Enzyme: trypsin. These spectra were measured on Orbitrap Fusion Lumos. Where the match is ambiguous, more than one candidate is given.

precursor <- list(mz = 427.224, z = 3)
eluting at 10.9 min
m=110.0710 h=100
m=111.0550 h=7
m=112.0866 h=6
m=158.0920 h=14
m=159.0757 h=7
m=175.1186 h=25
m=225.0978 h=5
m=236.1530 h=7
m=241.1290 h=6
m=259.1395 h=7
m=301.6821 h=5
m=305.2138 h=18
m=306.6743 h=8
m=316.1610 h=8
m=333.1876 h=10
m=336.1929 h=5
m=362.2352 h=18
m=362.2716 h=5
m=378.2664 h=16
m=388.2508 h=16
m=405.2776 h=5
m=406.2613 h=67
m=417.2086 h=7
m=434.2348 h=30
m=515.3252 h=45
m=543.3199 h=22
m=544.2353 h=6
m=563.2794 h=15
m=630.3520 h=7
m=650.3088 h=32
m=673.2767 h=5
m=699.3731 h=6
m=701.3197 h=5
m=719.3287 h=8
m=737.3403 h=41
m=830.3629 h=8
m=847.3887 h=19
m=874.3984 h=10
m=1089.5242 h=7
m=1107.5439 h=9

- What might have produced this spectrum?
    (+304.21)-THSSETGTR, 0.99

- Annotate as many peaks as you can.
  110.0710	immonium H
406.2613	b1
515.3252	a2
737.3403	y7
650.3088	y6
434.2348	y4
175.1186	y1
543.3199	b2
305.2138	tag ion
378.2664	a1
563.2794	y5
158.0920	y1-NH3
874.3984	y8
333.1876	y3
306.6743	b3-H2O^2
316.1610	y3-NH3
719.3287	y7-H2O
259.1395	y2-NH3
630.3520	b3
159.0757	int. TG
417.2086	y4-NH3
112.0866	immonium R-NH3
699.3731	b4-H2O
225.0978	int. HS